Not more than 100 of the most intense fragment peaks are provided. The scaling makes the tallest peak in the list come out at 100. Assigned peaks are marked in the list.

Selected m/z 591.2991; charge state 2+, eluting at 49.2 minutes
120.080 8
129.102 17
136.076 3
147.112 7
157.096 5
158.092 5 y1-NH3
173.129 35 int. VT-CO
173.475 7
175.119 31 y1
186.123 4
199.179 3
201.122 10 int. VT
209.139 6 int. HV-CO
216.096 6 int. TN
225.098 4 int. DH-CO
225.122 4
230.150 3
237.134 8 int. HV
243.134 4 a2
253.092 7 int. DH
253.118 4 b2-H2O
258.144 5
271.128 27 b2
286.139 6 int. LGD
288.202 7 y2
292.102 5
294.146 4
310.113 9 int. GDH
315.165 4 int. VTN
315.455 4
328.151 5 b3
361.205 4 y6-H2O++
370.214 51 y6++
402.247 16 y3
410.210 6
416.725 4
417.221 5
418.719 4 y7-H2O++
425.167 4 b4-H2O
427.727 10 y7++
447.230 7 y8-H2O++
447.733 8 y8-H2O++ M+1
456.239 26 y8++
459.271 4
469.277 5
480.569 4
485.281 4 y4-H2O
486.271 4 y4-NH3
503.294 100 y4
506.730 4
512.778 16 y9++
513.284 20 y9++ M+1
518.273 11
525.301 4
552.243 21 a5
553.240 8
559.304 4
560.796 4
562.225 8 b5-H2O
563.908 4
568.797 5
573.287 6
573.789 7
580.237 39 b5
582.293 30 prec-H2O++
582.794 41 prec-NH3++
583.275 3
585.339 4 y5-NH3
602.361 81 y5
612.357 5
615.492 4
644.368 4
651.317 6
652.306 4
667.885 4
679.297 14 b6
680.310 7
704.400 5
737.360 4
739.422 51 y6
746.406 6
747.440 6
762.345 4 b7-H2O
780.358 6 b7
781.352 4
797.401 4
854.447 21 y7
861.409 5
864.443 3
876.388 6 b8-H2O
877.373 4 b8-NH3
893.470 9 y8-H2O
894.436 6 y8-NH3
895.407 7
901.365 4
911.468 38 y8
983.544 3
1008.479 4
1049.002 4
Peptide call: (+27.99)-ELGDHVTNLR
Probability: 0.85
Other candidates: something else (0.15)
Precursor mass error: -0.0 ppm; Matched intensity: 76%; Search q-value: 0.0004; Protein: Ferritin heavy chain (Fth1, P09528); Protein positions: 148-157; Order not shown by the fragments: none

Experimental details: Biological source: Mus musculus. Cleaved with trypsin. Instrument used: Orbitrap Fusion.